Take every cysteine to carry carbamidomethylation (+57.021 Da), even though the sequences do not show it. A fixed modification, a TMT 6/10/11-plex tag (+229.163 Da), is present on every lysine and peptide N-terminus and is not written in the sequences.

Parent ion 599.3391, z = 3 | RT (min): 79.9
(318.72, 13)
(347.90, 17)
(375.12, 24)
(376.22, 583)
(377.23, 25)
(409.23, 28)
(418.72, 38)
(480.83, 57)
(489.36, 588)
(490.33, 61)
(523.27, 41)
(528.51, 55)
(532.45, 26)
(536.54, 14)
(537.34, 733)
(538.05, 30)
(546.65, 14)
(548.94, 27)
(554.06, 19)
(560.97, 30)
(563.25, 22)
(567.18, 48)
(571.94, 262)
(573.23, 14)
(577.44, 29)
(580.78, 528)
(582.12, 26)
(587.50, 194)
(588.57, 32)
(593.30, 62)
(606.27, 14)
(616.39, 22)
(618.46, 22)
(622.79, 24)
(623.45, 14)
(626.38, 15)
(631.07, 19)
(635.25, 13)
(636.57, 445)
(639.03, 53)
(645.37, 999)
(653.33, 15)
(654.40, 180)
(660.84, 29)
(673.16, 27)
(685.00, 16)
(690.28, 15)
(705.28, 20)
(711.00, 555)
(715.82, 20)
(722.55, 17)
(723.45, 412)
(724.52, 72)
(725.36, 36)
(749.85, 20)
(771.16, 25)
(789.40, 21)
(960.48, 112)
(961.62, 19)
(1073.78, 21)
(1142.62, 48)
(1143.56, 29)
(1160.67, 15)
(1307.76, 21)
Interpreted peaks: y1+ = 376.22, y1+ M+1 = 377.23, b7++ = 480.83, y2+ = 489.36, y2+ M+1 = 490.33, b8++ = 537.34, b9-H2O++ = 571.94, b9++ = 580.78, y3-H2O+ = 618.46, y3+ = 636.57, b10-H2O++ = 645.37, b10++ = 654.40, b11++ = 711.00, y4+ = 723.45, y4+ M+1 = 724.52, b5+ = 789.40, b7+ = 960.48, b7+ M+1 = 961.62, b9-H2O+ = 1142.62, b9+ = 1160.67, b10+ = 1307.76
Top hit: GMLEEGNLSFLK
Certainty: very high
Mods: only the fixed ones
Theoretical neutral mass: 1794.9956 Da
Matched intensity: 82%
Bond coverage: 6 of 11
Taxon: Mus musculus

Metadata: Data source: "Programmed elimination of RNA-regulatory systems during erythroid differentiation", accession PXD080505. The study's record names Homo sapiens and Mus musculus. Sample details: material: sorted blood reticulocytes; method: TMT multiplexed, SPS-MS3 with FAIMS; fraction: BPRP fraction 11. The sample was digested using trypsin. Ions fragmented via CID. Fragment m/z values are accurate only to about 0.5.